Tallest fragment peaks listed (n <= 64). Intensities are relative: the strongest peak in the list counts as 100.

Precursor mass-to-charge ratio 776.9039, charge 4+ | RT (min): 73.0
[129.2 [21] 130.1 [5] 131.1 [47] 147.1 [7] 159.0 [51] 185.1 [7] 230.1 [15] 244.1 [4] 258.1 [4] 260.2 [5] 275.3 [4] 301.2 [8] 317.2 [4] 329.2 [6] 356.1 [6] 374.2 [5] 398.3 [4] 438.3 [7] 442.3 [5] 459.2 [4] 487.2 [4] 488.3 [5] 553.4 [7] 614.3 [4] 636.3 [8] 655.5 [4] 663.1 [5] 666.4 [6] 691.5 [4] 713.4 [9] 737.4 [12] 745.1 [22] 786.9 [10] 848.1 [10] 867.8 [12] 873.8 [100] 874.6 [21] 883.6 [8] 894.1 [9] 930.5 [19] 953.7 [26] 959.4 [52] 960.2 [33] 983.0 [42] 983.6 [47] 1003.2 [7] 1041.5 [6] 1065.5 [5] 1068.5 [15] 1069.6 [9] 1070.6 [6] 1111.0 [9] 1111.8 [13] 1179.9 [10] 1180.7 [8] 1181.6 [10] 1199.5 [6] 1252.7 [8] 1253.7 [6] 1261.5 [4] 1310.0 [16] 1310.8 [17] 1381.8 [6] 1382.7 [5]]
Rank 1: SAASGIPYHSEVPVSLKEAICEVALDYKK (prob. 99%)
Theoretical neutral mass: 3103.5900 Da
Error: -1.1 ppm
Share of listed intensity explained: 67%
Cleavages seen: 19 of 28
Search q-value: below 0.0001
Protein match: Spectrin beta chain, non-erythrocytic 1 (Sptbn1, Q62261)
Taxon: Mus musculus
Precursor neutral mass: 3103.586 Da
Stretches of unproven order: S1-A2, P7-Y8, S10-E11, P13-K17, C21-V23
Matched peaks: 147.1 (y1), 275.3 (y2), 438.3 (y3), 553.4 (y4), 666.4 (y5), 737.4 (y6), 1068.5 (y9), 1181.6 (y10), 1252.7 (y11), 1381.8 (y12), 691.5 (y12++), 1003.2 (y18++), 1111.0 (y20++), 1179.9 (y21++), 786.9 (y21+++), 1310.0 (y23++), 873.8 (y23+++), 930.5 (y25+++), 959.4 (y26+++), 983.0 (y27+++), 159.0 (b2), 230.1 (b3), 317.2 (b4), 374.2 (b5), 487.2 (b6), 1199.5 (b12), 258.1 (y2-NH3), 356.1 (b5-H2O), 131.1 (a2), 459.2 (a6), 129.2 (y1-H2O or y2-H2O++), 867.8 (y23-H2O+++ or y23-NH3+++), 953.7 (y17++ or b19-H2O++), 1069.6 (y9 isotope), 1253.7 (y11 isotope), 1382.7 (y12 isotope)

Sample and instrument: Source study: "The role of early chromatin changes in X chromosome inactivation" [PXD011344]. Sample species: Mus musculus. The enzyme used for digestion was trypsin. Spectra from Orbitrap Fusion, fragmentation method HCD. Fragment m/z values are accurate only to about 0.5.